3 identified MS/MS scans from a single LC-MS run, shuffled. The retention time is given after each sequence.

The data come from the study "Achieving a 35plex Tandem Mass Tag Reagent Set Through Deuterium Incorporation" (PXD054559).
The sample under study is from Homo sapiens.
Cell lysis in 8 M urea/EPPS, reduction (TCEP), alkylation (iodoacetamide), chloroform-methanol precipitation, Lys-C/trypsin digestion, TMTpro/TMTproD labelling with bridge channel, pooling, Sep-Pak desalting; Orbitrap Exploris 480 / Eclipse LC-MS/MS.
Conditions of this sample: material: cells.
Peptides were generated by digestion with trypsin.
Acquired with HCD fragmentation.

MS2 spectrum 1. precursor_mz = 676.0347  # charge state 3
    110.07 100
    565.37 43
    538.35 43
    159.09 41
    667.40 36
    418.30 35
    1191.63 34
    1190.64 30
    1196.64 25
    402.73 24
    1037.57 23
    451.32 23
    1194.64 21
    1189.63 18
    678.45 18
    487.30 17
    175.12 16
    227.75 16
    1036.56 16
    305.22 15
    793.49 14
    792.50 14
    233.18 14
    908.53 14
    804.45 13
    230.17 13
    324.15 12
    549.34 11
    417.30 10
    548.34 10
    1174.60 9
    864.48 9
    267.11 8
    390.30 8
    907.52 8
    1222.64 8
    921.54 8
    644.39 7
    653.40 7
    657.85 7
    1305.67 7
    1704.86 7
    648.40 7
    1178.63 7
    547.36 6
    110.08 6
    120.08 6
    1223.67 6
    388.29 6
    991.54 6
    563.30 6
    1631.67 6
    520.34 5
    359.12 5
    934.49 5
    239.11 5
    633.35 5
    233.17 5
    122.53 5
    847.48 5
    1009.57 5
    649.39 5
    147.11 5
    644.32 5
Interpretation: [+304.2071]-IFINN[+0.9840]EWHESK[+304.2071] (95%)
Ions assigned:
* 110.07 = immonium H
* 565.37 = b2
* 538.35 = y2
* 159.09 = immonium W
* 667.40 = y3
* 418.30 = b1
* 402.73 = y4^2
* 451.32 = y1
* 1194.64 = a7
* 678.45 = b3
* 1036.56 = b6
* 305.22 = tag ion
* 792.50 = b4
* 804.45 = y4
* 324.15 = int(WH)
* 267.11 = int(HE)
* 390.30 = a1
* 907.52 = b5
* 1222.64 = b7
* 547.36 = b2-H2O
* 120.08 = immonium F
* 520.34 = y2-H2O
* 359.12 = int(NN[+0.9840]E)
* 239.11 = int(HE-CO)
* 649.39 = y3-H2O
Eluted at 57.9 min

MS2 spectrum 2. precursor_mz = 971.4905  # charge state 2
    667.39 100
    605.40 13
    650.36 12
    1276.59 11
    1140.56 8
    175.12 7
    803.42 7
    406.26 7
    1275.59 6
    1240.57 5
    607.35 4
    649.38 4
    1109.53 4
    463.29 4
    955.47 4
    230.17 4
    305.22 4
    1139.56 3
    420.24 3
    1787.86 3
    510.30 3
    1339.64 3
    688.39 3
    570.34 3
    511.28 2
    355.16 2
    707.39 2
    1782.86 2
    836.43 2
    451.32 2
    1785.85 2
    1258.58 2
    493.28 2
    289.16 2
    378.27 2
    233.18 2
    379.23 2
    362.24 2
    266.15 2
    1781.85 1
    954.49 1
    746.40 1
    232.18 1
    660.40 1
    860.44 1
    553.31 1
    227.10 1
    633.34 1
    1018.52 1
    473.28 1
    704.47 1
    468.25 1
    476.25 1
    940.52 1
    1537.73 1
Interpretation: [+304.2071]-TGPQN[+0.9840]GWNDPPALNR (99%)
Ions assigned:
* 667.39 = y6
* 650.36 = y6-NH3
* 175.12 = y1
* 803.42 = b5
* 406.26 = b1
* 1275.59 = b9
* 463.29 = b2
* 305.22 = tag ion
* 1139.56 = y10
* 688.39 = b4
* 570.34 = y5
* 493.28 = int(PPALN)
* 289.16 = y2
* 378.27 = a1
* 379.23 = int(PPAL)
* 266.15 = int(PPA)
* 660.40 = a4
* 860.44 = b6
* 553.31 = y5-NH3
* 473.28 = y4
Eluted at 36.6 min

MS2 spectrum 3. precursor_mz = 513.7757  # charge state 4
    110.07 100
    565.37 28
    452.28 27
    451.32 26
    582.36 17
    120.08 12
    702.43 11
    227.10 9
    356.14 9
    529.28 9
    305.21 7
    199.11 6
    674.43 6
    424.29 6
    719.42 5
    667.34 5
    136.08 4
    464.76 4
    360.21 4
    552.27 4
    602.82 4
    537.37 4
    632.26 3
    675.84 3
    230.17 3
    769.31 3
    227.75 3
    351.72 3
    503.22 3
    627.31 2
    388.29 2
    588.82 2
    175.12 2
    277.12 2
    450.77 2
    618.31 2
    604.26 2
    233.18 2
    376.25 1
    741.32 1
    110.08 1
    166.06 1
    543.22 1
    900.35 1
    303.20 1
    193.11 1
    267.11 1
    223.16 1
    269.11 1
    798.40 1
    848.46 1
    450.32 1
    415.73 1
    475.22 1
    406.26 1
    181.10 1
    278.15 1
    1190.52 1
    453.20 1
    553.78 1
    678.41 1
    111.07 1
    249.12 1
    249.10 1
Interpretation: [+304.2071]-FLHPEEFEHMK[+304.2071] (99%)
Ions assigned:
* 110.07 = immonium H
* 565.37 = b2
* 452.28 = b1
* 451.32 = y1
* 582.36 = y2
* 120.08 = immonium F
* 702.43 = b3
* 227.10 = int(PE)
* 356.14 = int(PEE)
* 529.28 = b6^2
* 305.21 = tag ion
* 199.11 = int(PE-CO)
* 674.43 = a3
* 424.29 = a1
* 719.42 = y3
* 667.34 = b8^2
* 464.76 = b5^2
* 360.21 = y3^2
* 602.82 = b7^2
* 537.37 = a2
* 632.26 = int(PEEFE)
* 675.84 = y8^2
* 769.31 = int(PEEFEH)
* 351.72 = b3^2
* 503.22 = int(PEEF)
* 627.31 = y7^2
* 277.12 = int(EF)
* 618.31 = y7-H2O^2
* 543.22 = int(EFEH)
* 267.11 = int(EH)
* 269.11 = int(HM)
* 848.46 = y4
* 415.73 = y4-H2O^2
* 553.78 = y6-H2O^2
* 249.12 = int(EF-CO)
* 249.10 = int(EH-H2O)
Eluted at 55.3 min